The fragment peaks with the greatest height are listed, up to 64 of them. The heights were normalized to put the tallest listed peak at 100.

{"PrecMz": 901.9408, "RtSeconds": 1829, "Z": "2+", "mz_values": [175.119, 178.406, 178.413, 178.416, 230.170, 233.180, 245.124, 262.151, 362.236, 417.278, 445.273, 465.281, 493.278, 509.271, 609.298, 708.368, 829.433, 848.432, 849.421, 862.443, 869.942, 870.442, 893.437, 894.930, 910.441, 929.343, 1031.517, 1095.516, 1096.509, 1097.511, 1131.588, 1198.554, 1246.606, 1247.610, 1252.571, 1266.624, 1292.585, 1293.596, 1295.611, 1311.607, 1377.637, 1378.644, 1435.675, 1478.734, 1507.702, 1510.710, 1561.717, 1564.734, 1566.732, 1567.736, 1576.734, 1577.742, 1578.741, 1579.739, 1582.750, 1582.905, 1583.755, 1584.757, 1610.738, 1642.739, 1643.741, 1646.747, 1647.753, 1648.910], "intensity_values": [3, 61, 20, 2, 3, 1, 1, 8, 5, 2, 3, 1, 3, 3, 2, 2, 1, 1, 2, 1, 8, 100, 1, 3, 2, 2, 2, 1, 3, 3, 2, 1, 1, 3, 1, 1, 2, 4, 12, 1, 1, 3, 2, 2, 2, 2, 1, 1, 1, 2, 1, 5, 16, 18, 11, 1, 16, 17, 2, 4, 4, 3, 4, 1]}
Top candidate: (tmtpro)-GM(ox)PTGEAMVAFESR [90%]
Mods: a TMTpro tag on the N-terminus and oxidation on M2; Precursor error: +0.4 ppm; Matched intensity: 13%; Backbone bonds with an ion: 8 of 13; Source protein: RNA-binding protein 12 (RBM12, Q9NTZ6); Taxon: Homo sapiens; Precursor neutral mass: 1801.867 Da; Stretches of unproven order: P3-T4, G5-E6, A7-M8, A10-E12
Matched peaks: 175.119 -> y1; 245.124 -> y2-NH3; 262.151 -> y2; 362.236 -> b1; 445.273 -> b2-CH4SO; 509.271 -> b2; 609.298 -> y5; 708.368 -> y6; 829.433 -> b6-CH4SO; 869.942 -> p-CH4SO²⁺; 893.437 -> b6; 910.441 -> y8; 1031.517 -> b8-CH4SO; 1095.516 -> b8; 1096.509 -> y10; 1097.511 -> y10 iso1; 1247.610 -> b10-H2O; 1610.738 -> b13-H2O

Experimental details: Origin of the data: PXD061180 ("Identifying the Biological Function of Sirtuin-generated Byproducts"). Taxonomy: Homo sapiens. Sample conditions: strain: HCT116; material: cell lysate; extract: soluble fraction after 48-58 °C heat gradient; multiplexed treatments: water control, O-acetyl-ADP-ribose, ADP-ribose, nicotinamide, NAD, AMP (1 mM each). The enzyme used for digestion was trypsin. Recorded with HCD fragmentation (instrument: Orbitrap Fusion Lumos).